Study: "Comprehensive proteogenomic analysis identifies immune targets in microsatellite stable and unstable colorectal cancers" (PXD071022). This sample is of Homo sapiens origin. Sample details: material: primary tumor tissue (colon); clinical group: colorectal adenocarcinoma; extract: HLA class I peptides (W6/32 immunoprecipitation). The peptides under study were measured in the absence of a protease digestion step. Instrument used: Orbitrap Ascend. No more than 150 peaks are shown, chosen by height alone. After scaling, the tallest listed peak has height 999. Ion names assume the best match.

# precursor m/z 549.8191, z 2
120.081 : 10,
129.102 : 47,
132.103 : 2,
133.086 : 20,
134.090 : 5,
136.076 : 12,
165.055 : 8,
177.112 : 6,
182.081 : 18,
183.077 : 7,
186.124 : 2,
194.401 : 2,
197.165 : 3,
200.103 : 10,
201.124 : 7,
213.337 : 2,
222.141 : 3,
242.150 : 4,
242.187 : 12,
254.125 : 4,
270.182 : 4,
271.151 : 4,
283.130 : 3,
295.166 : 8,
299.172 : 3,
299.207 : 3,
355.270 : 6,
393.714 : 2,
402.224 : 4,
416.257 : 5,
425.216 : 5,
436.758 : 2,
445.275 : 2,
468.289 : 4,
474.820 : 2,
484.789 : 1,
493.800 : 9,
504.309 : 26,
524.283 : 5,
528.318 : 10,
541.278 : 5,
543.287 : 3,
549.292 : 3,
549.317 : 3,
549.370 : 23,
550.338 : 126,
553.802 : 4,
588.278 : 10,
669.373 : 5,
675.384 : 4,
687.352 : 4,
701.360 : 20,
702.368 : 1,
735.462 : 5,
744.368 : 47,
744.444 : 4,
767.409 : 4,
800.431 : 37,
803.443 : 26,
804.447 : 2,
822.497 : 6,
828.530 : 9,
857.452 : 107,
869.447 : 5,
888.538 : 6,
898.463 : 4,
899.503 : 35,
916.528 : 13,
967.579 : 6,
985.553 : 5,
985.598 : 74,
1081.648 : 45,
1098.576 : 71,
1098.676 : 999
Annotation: 136.076 imm Y; 182.081 y1; 242.187 b2; 355.270 b3; 425.216 y3; 524.283 y4; 687.352 y5; 744.368 y6; 857.452 y7; 985.553 y8
Best candidate: LKLGYVSRY, 90%
Mods: none | Explained intensity: 11% | Bonds covered: 7 of 8 | Protein: Eukaryotic translation initiation factor 3 subunit D (EIF3D, O15371) | Neutral mass: 1097.624 Da | Residues the ladder does not order: S7-R8
Probable co-eluting peptide: AQVVLYRSY/2 at m/z 549.80, with 200.103 b2; 299.172 b3; 588.278 y4; 701.360 y5; 800.431 y6; 899.503 y7